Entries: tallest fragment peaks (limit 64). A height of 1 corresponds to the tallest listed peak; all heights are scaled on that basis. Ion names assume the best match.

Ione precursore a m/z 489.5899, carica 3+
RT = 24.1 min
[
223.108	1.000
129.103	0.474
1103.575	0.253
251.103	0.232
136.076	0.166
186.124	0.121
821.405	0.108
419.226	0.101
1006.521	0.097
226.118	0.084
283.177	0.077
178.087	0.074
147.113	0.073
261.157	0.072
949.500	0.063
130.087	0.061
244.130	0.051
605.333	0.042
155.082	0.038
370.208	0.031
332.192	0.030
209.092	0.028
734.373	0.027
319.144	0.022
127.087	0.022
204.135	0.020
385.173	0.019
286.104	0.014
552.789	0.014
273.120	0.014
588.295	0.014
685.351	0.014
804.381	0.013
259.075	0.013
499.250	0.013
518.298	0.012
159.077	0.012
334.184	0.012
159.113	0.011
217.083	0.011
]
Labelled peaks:
- int. PG-CO, 127.09
- y1-H2O, 129.10
- y1-NH3, 130.09
- immonium Y, 136.08
- y1, 147.11
- int. PG, 155.08
- int. SA, 159.08
- int. GK, 186.12
- int. SE, 217.08
- a2, 223.11
- y2-NH3, 244.13
- b2, 251.10
- y2, 261.16
- int. SAN, 273.12
- int. PGK, 283.18
- y3, 332.19
- int. PGKS, 370.21
- y4, 419.23
- int. PGKSE, 499.25
- y5, 518.30
- y6-NH3, 588.30
- y6, 605.33
- y7, 734.37
- y8-NH3, 804.38
- y8, 821.41
- y9, 949.50
- y10, 1006.52
- y11, 1103.58
Top candidate: SYIPGKSESVSANK [firm]
Monoisotopic mass: 1465.7413 Da | Mass error: +4.5 ppm | Matched intensity: 91% | Backbone bonds with an ion: 12 of 13 | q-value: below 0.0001 | Stretches of unproven order: S1-Y2

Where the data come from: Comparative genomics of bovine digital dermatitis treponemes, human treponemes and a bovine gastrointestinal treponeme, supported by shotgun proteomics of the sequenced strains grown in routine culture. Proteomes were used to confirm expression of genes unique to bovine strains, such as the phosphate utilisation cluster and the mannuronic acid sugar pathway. Sample details: material: cell pellet. Proteins were subjected to digestion with trypsin. What were the spectra measured on? Q Exactive.